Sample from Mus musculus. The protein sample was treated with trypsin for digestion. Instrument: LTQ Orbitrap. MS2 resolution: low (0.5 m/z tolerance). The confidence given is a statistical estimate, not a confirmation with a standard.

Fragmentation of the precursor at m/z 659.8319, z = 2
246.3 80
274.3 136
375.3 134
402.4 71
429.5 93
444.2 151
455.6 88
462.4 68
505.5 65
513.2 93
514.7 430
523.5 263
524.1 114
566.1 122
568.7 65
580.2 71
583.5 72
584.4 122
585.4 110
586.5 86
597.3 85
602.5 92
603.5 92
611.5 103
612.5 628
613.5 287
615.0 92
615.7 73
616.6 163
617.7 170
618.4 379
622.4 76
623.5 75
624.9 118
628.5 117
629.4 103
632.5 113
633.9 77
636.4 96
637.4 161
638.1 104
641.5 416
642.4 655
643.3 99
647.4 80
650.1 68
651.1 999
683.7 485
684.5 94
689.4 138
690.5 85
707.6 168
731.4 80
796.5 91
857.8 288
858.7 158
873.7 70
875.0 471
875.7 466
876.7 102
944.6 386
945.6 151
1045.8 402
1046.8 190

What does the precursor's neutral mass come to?
Result 1317.649 Da; calc: (m/z − 1.00728) × 2.

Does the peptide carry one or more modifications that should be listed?
Yes. Mods: propionamide on C5.

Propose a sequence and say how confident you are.
  SWTSC(pam)APLNIR [90%]

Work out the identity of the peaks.
ion	m/z
a2	246.3
b2	274.3
b3	375.3
y3	402.4
y7++	429.5
b4	462.4
y9++	523.5
y5	612.5
y5 isotope	613.5
y10++	616.6
b5-H2O	618.4
b5	636.4
precursor-H2O++	651.1
y6	683.7
y6 isotope	684.5
b6-H2O	689.4
b6	707.6
y7	857.8
y7 isotope	858.7
y8	944.6
y8 isotope	945.6
y9	1045.8
y9 isotope	1046.8